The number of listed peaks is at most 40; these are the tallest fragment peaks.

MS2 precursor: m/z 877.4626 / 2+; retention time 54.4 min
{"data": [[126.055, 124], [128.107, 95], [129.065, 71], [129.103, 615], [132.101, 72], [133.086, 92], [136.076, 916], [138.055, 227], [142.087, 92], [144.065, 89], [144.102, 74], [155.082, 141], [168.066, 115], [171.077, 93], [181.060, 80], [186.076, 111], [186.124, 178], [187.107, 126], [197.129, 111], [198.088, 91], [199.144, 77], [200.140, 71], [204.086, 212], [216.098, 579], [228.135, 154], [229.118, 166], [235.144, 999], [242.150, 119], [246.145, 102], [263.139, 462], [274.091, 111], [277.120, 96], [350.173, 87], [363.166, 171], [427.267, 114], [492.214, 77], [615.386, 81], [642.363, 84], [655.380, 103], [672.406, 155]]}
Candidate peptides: {"YVSQFEGSALGKQLNL": 0.90}
PTMs: none | Formula: C79H124N20O25 | Calculated mass: 1752.9046 Da | Intensity explained: 63% | Bonds covered: 6 of 15 | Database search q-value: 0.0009 | Protein match: Apolipoprotein A-I (APOA1, P02647) | Residues: 53-68 | Order taken from the database: Y1-V2, Q4-L10, K12-L14
Explained peaks: 235.144 a2+, 136.076 imm Y, 216.098 internal SQ, 263.139 b2+, 186.124 internal GK, 363.166 internal SQF, 229.118 y2-NH3+, 672.406 y6+, 228.135 y2-H2O+, 187.107 internal VS, 242.150 internal QL, 427.267 internal LGKQ, 655.380 y6-NH3+, 246.145 y2+, 277.120 internal FE, 198.088 internal SQ-H2O, 350.173 b3+, 615.386 y5+, 132.101 y1+

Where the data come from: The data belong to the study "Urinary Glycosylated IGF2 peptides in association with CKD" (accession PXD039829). The material is from Homo sapiens. No protease was used to prepare these peptides.